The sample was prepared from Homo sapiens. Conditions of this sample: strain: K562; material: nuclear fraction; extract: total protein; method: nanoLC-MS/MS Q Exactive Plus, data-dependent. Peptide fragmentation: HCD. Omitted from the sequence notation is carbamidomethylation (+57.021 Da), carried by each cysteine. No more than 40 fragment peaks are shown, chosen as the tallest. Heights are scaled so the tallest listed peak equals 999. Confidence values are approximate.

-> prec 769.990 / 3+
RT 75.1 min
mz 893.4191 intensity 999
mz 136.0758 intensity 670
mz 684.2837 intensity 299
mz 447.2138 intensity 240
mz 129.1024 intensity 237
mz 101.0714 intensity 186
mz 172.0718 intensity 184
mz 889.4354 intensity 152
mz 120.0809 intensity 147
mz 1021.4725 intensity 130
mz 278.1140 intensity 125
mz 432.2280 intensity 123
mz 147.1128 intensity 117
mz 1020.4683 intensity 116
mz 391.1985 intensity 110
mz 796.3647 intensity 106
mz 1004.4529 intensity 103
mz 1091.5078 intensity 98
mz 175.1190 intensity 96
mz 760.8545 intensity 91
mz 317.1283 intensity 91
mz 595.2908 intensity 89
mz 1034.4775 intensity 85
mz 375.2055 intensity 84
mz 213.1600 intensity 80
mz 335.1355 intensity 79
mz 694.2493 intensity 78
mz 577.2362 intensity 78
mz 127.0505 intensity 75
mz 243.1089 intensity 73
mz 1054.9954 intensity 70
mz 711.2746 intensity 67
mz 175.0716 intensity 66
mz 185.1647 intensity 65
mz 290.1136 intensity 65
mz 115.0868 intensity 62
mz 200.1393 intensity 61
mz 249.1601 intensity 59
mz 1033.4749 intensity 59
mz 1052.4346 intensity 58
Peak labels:
y1 +K: 147.11
y3 +PM: 375.21
y4 +G: 432.23
y5 +Y: 595.29
y7 +SN: 796.36
y8 +P: 893.42
y8^2+: 447.21
y9 +Q: 1021.47
b2 +GN: 172.07
b3 +Y: 335.14
b6 +NDF: 711.27
y1-18: 129.10
y9-17: 1004.45
b3-18: 317.13
b6-17: 694.25
internal NQ: 243.11
internal NY: 278.11
immonium Q: 101.07
immonium F: 120.08
immonium Y: 136.08
Sequence: GNYNDFGNYNQQPSNYGPMK [probable]
Elemental formula: C100H138N28O34S
Calculated monoisotopic mass: 2306.9651 Da
Explained intensity: 68%
Taxon: Homo sapiens
Neutral mass: 2306.948 Da